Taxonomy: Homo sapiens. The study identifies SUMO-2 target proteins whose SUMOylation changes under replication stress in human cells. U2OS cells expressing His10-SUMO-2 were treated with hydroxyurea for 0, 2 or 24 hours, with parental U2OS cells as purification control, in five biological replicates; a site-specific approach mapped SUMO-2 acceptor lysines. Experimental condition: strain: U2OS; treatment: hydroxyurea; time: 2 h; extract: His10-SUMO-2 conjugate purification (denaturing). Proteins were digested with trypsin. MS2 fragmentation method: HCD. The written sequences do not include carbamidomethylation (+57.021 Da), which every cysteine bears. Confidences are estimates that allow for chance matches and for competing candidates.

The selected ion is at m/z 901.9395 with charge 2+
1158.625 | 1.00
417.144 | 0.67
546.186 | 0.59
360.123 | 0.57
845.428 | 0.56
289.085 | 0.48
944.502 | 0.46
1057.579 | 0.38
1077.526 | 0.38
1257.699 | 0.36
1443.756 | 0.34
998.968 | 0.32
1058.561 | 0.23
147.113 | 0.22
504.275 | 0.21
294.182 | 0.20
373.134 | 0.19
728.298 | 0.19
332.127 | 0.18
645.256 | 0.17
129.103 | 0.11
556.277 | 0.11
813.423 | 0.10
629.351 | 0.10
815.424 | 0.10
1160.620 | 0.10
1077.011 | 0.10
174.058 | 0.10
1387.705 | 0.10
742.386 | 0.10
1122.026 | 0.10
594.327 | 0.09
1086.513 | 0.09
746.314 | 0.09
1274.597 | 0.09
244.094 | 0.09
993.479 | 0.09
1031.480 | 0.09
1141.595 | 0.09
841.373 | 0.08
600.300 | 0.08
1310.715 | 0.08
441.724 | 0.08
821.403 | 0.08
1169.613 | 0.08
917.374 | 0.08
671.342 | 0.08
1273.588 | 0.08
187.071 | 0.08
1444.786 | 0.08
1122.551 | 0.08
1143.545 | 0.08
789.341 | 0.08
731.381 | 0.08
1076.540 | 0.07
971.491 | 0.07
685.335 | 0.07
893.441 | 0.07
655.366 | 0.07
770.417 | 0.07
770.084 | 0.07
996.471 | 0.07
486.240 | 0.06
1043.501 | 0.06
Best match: [+42.0106]-MDAGEVTLVNHNSVFK - 99%
PTMs: acetylation on the N-terminus | Calculated mass: 1801.8669 Da | Mass error: -1.4 ppm | Bonds covered: 13 of 15 | Protein: Sentrin-specific protease 1 (SENP1, Q9P0U3) | Organism: Homo sapiens | Order not shown by the fragments: N12-V14
Peak assignments: 147.113 = y1, 294.182 = y2, 594.327 = y5, 731.381 = y6, 845.428 = y7, 944.502 = y8, 1057.579 = y9, 1158.625 = y10, 1257.699 = y11, 629.351 = y11^2+, 1443.756 = y13, 815.424 = y15^2+, 174.058 = b1, 289.085 = b2, 360.123 = b3, 417.144 = b4, 546.186 = b5, 645.256 = b6, 746.314 = b7, 129.103 = y1-H2O, 1141.595 = y10-NH3, 728.298 = b7-H2O, 841.373 = b8-H2O, 332.127 = a3, 893.441 = prec-NH3^2+, 187.071 = int DA, 244.094 = int DAG, 373.134 = int DAGE